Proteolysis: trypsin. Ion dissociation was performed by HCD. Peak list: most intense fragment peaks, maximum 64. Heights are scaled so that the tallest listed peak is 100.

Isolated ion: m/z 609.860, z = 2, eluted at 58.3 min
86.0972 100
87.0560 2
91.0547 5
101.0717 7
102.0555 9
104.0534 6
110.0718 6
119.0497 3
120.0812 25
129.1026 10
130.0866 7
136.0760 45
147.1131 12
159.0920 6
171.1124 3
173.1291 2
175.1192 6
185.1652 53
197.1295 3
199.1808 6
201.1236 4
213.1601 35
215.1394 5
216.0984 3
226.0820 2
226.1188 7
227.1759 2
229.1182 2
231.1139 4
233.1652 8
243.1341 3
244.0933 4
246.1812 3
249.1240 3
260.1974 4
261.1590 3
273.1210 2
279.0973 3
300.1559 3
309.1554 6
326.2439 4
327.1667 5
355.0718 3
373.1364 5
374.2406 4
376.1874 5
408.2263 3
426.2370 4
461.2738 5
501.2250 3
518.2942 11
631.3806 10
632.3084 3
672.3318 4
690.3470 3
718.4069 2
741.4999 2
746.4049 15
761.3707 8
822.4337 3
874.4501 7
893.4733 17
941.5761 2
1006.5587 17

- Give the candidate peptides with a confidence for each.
  VILFDLGSGAVK
Reliability: secure, 99%

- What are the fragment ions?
  immonium L/I	86.10
immonium F	120.08
y1-H2O	129.10
y1-NH3	130.09
y1	147.11
int. LG	171.11
a2	185.17
int. IL-CO	199.18
int. DL-CO	201.12
b2	213.16
int. SGA	216.10
int. IL	227.18
int. DL	229.12
int. LF-CO	233.17
y2	246.18
int. LF	261.16
int. GSGA	273.12
b3	326.24
y4	374.24
int. LFD	376.19
y5	461.27
y6	518.29
y7	631.38
y8	746.40
y9	893.47
y10	1006.56

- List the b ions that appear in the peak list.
  b2 and b3.

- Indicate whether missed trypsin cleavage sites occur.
  Zero missed sites.